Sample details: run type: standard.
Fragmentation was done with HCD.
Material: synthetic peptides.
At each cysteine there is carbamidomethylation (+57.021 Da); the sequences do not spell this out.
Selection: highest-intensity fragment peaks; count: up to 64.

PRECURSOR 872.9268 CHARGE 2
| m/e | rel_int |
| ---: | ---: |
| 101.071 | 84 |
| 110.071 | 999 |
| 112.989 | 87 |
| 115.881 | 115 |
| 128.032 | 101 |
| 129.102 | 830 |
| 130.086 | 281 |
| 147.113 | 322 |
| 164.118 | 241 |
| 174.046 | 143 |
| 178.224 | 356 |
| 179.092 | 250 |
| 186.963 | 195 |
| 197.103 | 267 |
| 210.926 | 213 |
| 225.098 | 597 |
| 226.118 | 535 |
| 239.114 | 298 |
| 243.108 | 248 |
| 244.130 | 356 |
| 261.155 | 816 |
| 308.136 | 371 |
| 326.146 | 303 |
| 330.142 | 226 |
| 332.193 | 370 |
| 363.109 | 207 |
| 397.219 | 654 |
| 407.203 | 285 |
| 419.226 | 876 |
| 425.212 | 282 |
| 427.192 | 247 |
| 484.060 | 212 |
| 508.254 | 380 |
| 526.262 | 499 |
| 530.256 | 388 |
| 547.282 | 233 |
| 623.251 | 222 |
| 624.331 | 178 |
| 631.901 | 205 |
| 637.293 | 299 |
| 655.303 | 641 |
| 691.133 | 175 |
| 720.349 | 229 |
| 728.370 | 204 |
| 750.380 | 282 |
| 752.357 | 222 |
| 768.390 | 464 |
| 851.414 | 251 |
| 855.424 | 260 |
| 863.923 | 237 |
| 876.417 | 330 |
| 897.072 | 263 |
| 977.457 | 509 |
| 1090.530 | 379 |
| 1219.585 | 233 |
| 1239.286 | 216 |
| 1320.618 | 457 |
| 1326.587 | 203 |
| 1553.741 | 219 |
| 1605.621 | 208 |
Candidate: VTSHTELTSNQQSANK
ID confidence: very high, 99%
Modified residues: none; Molecular formula: C70H117N23O29; Monoisotopic mass: 1743.8388 Da; Error: +0.2 ppm; Matched intensity: 74%; Cleavages seen: 10 of 15; Order not fixed by the main ion series: V1-H4, S9-Q11
Peaks accounted for: 147.113 [y(1)]; 261.155 [y(2)]; 332.193 [y(3)]; 419.226 [y(4)]; 547.282 [y(5)]; 876.417 [y(8)]; 977.457 [y(9)]; 1090.530 [y(10)]; 1219.585 [y(11)]; 1320.618 [y(12)]; 425.212 [b(4)]; 526.262 [b(5)]; 655.303 [b(6)]; 768.390 [b(7)]; 129.102 [y(1)-H2O]; 130.086 [y(1)-NH3]; 244.130 [y(2)-NH3]; 530.256 [y(5)-NH3]; 720.349 [y(13)-H2O++]; 407.203 [b(4)-H2O]; 508.254 [b(5)-H2O]; 637.293 [b(6)-H2O]; 750.380 [b(7)-H2O]; 851.414 [b(8)-H2O]; 397.219 [a(4)]; 863.923 [precursor-H2O++]; 197.103 [internal-SH-CO]; 225.098 [internal-SH]; 239.114 [internal-HT]; 243.108 [internal-NQ]; 308.136 [internal-TSH-H2O]; 326.146 [internal-TSH]; 330.142 [internal-SNQ]; 427.192 [internal-TSHT]; 101.071 [Imm-Q]; 110.071 [Imm-H]